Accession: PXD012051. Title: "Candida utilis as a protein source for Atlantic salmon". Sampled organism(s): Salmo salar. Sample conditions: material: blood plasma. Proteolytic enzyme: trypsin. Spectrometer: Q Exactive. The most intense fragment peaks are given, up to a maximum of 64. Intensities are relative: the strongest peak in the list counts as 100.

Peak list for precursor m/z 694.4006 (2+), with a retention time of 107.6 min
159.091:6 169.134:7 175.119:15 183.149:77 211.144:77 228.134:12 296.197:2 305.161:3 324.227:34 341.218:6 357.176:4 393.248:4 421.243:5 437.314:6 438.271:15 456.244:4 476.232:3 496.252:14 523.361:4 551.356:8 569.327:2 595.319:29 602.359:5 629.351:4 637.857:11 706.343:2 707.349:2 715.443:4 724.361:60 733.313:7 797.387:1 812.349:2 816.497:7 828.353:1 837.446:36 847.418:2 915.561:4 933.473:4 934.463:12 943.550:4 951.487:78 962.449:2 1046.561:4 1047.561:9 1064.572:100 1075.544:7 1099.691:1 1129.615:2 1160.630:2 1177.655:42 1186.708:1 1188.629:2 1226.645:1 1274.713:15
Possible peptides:
1) IPILNIEVSSFR (firm, 99%)
Modifications: none; Molecular formula: C64H106N16O18; Calculated monoisotopic mass: 1386.7871 Da; Error: -0.3 ppm; Share of listed intensity explained: 88%; Backbone bonds with an ion: 9 of 11; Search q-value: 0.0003; Protein match: Apolipoprotein B-100 (apoba, A0A1S3SQ44); Neutral mass: 1386.787 Da; Residues whose order the peaks leave open: S9-F11
Explained peaks:
159.091 6 unassigned
169.134 7 unassigned
175.119 15 y1
183.149 77 a2
211.144 77 b2
228.134 12 int. LN
296.197 2 unassigned
305.161 3 y2-NH3
324.227 34 b3
341.218 6 int. ILN
357.176 4 int. NIE
393.248 4 unassigned
421.243 5 unassigned
437.314 6 b4
438.271 15 int. PILN
456.244 4 int. NIEV
476.232 3 unassigned
496.252 14 y4
523.361 4 a5
551.356 8 b5
569.327 2 unassigned
595.319 29 y5
602.359 5 unassigned
629.351 4 y11-NH3²⁺
637.857 11 y11²⁺
706.343 2 unassigned
707.349 2 unassigned
715.443 4 unassigned
724.361 60 y6
733.313 7 unassigned
797.387 1 unassigned
812.349 2 unassigned
816.497 7 unassigned
828.353 1 unassigned
837.446 36 y7
847.418 2 unassigned
915.561 4 unassigned
933.473 4 y8-H2O
934.463 12 y8-NH3
943.550 4 unassigned
951.487 78 y8
962.449 2 unassigned
1046.561 4 y9-H2O
1047.561 9 unassigned
1064.572 100 y9
1075.544 7 unassigned
1099.691 1 unassigned
1129.615 2 unassigned
1160.630 2 y10-NH3
1177.655 42 y10
1186.708 1 unassigned
1188.629 2 unassigned
1226.645 1 unassigned
1274.713 15 y11